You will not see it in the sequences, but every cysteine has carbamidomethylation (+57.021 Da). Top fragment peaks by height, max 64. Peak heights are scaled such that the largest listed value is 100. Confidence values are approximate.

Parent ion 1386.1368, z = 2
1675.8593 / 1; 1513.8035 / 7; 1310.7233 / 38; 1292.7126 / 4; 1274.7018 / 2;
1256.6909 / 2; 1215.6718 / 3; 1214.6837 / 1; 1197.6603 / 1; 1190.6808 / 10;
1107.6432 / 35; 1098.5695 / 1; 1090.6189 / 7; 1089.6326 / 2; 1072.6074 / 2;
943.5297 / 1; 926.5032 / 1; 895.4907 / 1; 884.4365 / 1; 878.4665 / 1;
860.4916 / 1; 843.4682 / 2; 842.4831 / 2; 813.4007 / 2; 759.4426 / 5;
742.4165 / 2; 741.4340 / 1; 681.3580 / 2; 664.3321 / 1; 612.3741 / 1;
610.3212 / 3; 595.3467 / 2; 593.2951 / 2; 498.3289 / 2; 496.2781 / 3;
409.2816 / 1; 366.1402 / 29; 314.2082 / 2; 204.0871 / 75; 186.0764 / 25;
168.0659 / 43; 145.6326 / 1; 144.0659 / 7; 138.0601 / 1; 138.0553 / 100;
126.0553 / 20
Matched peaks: 496.2781: y4, 610.3212: y5, 681.3580: y6, 895.4907: y8, 314.2082: b3, 498.3289: b5, 612.3741: b6, 759.4426: b7, 860.4916: b8, 593.2951: y5-NH3, 664.3321: y6-NH3, 878.4665: y8-NH3, 409.2816: b4-H2O, 595.3467: b6-NH3, 741.4340: b7-H2O, 742.4165: b7-NH3, 842.4831: b8-H2O, 843.4682: b8-NH3, 943.5297: b9-H2O, 138.0553: HexNAc fragment oxonium, 144.0659: HexNAc fragment oxonium, 168.0659: HexNAc-2H2O oxonium, 186.0764: HexNAc-H2O oxonium, 204.0871: HexNAc oxonium, 366.1402: HexHexNAc oxonium, 1107.6432: Y0, 1310.7233: Y1, 1513.8035: Y2, 1675.8593: Y3
Suggested sequence: VLTLAN[+1663.6082]FTTK
Confidence: 0.90
Intensity explained: 86%; Backbone bonds with an ion: 7 of 9; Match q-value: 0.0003; Species: Mus musculus; Stretches of unproven order: V1-L2, T9-K10

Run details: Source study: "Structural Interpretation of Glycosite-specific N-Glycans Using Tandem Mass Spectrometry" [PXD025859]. The sample: organism: Mus musculus; material: brain; treatment: sialidase. The proteins were cleaved with trypsin. The mass spectrometer used was Orbitrap Fusion Lumos, with HCD as the fragmentation method.